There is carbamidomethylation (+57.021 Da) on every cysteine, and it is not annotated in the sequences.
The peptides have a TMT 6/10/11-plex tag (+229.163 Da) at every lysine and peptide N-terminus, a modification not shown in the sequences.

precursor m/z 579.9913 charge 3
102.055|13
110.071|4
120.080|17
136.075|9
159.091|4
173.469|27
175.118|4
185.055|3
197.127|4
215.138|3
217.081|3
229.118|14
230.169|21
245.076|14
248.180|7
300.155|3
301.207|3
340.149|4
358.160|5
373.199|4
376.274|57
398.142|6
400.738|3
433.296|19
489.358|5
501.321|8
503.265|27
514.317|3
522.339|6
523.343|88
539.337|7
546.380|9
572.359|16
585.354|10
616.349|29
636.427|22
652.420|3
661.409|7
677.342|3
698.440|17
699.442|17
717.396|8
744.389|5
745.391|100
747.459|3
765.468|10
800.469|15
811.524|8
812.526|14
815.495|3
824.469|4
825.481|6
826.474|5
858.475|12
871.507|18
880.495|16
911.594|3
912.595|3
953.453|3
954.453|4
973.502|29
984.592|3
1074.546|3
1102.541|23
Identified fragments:
* 376.274 = y1 +K
* 523.343 = y2 +F
* 636.427 = y3 +L
* 765.468 = y4 +E
* 880.495 = y5 +N(deam)
* 301.207 = b1 +A
* 503.265 = b3 +SD
* 616.349 = b4 +L
* 745.391 = b5 +E
* 858.475 = b6 +I
* 973.502 = b7 +N(deam)
* 1102.541 = b8 +E
* 747.459 = y4-H2O
* 717.396 = a5
* 1074.546 = a8
* 217.081 = int. N(deam)E-CO
* 229.118 = int. DL
* 245.076 = int. N(deam)E
* 340.149 = int. DLE-H2O
* 358.160 = int. DLE
* 102.055 = imm(E)
* 120.080 = imm(F)
* 230.169 = cleaved tag
Ranking: {"ASDLEIN(deam)ELFK": 0.99}
Bonds covered: 9 of 10
Protein: 26S proteasome regulatory subunit-like protein (CTHT_0005020, G0RY12)
Observed mass: 1736.952 Da

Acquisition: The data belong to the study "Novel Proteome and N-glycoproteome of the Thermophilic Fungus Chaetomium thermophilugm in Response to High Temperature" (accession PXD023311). Biological source: Thermochaetoides thermophila. The sample: strain: CGMCC 3.17990; material: mycelium; medium: CCM medium; time: 3 days growth; temperature: 30, 50 and 55 °C mixed in one TMT set; fraction: 8. The digest was prepared with trypsin. Spectra were acquired by HCD fragmentation; the instrument was Q Exactive Plus.